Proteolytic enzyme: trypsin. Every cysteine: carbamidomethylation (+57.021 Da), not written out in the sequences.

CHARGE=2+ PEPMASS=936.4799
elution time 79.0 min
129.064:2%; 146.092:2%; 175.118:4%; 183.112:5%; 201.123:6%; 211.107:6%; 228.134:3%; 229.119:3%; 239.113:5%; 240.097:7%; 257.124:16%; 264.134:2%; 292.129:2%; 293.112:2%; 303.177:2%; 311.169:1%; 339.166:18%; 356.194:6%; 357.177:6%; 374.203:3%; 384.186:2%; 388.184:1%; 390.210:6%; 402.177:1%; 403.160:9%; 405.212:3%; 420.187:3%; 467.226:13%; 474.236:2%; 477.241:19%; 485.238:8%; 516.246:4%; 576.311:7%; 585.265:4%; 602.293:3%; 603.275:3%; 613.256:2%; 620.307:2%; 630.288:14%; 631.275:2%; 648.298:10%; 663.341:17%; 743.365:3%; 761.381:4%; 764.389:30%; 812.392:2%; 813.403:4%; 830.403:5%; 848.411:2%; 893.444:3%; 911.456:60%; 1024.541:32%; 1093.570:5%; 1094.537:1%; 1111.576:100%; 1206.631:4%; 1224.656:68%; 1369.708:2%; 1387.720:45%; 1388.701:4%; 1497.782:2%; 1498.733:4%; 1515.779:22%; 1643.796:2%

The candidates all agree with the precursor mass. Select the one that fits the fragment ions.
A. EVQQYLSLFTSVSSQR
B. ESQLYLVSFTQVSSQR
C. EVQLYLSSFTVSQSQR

A. The matched b and y ions number 19 for A, 5 for B and 6 for C.

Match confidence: confident
Peak assignments: 175.118 y1; 201.123 a2; 211.107 b2-H2O; 228.134 VQ internal; 229.119 b2; 257.124 QQ internal; 264.134 QY-CO internal; 292.129 QY internal; 303.177 y2; 339.166 b3-H2O; 356.194 VQQ internal; 357.177 b3; 390.210 y3; 405.212 QYL internal; 420.187 QQY internal; 467.226 b4-H2O; 477.241 y4; 485.238 b4; 576.311 y5; 620.307 a5; 630.288 b5-H2O; 631.275 b5-NH3; 648.298 b5; 663.341 y6; 743.365 b6-H2O; 761.381 b6; 764.389 y7; 830.403 b7-H2O; 848.411 b7; 893.444 y8-H2O; 911.456 y8; 1024.541 y9; 1093.570 y10-H2O; 1094.537 y10-NH3; 1111.576 y10; 1224.656 y11; 1369.708 y12-H2O; 1387.720 y12; 1515.779 y13